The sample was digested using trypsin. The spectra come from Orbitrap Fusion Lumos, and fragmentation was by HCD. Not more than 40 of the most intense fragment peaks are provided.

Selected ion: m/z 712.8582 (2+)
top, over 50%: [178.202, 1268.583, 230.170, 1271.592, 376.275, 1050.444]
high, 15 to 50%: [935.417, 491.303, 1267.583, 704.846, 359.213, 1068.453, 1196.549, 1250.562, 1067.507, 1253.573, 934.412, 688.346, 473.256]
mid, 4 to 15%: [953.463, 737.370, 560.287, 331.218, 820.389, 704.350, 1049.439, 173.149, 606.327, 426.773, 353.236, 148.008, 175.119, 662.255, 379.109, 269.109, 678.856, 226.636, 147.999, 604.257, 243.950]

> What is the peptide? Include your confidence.
[TMT6plex]-ENSQMDDK[TMT6plex] (confidence 99%)

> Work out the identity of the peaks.
intact tag 230.170, a1 331.218, b1 359.213, y1 376.275, b2 473.256, y2 491.303, b3 560.287, y3 606.327, b4 688.346, precursor-NH3++ 704.350, y4 737.370, b6 934.412, b7 1049.439

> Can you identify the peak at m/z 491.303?
It is y2 at m/z 491.303: the last 2 residues (DK), charge 1+.

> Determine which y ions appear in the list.
y1, y2, y3 and y4.

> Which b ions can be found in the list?
b1, b2, b3, b4, b6 and b7.